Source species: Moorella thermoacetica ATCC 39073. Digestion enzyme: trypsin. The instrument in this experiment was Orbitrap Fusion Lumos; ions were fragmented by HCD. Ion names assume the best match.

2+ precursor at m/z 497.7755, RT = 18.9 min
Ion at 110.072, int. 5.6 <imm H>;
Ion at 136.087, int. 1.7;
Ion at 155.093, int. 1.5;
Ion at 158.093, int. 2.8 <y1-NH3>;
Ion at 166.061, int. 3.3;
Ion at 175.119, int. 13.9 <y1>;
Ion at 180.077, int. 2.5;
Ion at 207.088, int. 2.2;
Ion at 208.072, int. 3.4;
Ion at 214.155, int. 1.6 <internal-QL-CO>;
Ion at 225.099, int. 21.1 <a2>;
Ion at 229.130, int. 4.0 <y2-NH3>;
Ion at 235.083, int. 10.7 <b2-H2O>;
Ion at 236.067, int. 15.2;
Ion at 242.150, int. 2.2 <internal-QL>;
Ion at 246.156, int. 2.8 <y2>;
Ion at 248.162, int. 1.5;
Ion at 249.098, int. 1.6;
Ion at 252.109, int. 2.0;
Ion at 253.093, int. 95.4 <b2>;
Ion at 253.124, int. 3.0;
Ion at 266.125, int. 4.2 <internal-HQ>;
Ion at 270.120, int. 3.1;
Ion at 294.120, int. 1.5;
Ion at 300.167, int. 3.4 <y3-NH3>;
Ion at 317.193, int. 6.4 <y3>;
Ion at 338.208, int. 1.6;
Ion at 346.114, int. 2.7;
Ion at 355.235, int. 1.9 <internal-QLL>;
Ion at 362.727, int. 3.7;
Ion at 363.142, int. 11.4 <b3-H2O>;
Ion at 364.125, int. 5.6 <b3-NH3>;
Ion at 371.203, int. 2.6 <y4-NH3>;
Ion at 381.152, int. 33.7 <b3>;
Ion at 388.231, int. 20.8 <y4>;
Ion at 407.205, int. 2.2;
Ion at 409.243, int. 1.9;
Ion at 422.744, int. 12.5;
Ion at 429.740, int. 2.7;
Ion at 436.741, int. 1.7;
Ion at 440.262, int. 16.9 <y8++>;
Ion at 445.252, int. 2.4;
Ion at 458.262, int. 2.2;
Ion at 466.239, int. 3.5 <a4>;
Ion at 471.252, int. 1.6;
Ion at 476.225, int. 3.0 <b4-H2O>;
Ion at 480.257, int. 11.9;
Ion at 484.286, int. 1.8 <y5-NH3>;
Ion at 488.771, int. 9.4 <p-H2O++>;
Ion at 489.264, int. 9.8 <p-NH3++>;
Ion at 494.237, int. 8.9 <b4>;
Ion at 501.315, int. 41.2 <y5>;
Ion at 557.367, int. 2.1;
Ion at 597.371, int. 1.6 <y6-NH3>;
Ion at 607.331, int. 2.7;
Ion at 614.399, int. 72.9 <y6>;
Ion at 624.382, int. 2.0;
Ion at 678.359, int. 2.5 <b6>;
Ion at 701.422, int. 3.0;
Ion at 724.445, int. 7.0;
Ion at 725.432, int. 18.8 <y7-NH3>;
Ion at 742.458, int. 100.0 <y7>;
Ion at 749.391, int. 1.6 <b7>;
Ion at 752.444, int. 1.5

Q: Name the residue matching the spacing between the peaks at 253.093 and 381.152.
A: The gap comes to 128.059. The residue that fits is glutamine (Q), residue mass 128.059.

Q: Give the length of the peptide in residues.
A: It has 9 residues.

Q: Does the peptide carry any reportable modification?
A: The answer is no.

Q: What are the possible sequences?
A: {"DHQLLAAAR": "near certain, 99%"}

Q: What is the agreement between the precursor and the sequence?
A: Theoretical m/z 497.7751; mass error +0.9 ppm.

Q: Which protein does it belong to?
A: ATP-dependent 6-phosphofructokinase (pfkA, Q2RHQ0), residues 344 to 352; the same sequence is also encoded elsewhere (other genes: 2).